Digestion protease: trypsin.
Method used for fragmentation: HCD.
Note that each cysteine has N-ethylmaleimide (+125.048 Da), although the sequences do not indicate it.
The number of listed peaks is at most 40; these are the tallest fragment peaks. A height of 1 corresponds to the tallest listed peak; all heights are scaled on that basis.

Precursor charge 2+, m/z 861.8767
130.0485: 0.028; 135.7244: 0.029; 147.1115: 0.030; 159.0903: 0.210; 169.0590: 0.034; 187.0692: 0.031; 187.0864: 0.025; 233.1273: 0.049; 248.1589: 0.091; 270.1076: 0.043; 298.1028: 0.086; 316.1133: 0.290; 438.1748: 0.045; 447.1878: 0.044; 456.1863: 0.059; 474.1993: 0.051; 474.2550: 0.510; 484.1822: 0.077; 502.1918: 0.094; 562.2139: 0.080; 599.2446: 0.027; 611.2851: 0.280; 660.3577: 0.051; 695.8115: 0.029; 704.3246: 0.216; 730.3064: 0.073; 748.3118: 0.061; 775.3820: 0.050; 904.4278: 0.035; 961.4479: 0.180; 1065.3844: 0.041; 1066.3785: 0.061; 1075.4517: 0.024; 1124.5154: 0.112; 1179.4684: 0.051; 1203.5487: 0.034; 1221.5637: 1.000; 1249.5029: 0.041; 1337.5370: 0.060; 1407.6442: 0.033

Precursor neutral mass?
Multiplying (m/z − 1.00728) by 2 gives a neutral mass of 1721.739 Da.

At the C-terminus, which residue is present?
Lysine (K)

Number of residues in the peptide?
Peptide length = 15 residues.

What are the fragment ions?
147.1115 → y1
248.1589 → y2
474.2550 → y4
660.3577 → y6
775.3820 → y7
904.4278 → y8
961.4479 → y9
1124.5154 → y10
1221.5637 → y11
611.2851 → y11^2
1407.6442 → y12
704.3246 → y12^2
187.0692 → b2
316.1133 → b3
502.1918 → b4
599.2446 → b5
1249.5029 → b11
1203.5487 → y11-H2O
695.8115 → y12-NH3^2
169.0590 → b2-H2O
298.1028 → b3-H2O
484.1822 → b4-H2O
474.1993 → a4
447.1878 → internal-PYGE
562.2139 → internal-PYGED
159.0903 → imm W

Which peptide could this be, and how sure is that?
EGEWPYGEDSVPETK [almost certain]

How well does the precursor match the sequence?
Compared with the calculated m/z (861.8783), the error amounts to -1.9 ppm.

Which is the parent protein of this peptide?
Actin-related protein 2/3 complex subunit 5 (RHTO0S_17e03092g, A0A061BKF0, Rhodotorula toruloides), residues 72 to 86; it is shared, with other genes numbering 2.

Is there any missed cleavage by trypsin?
Missed sites: 0.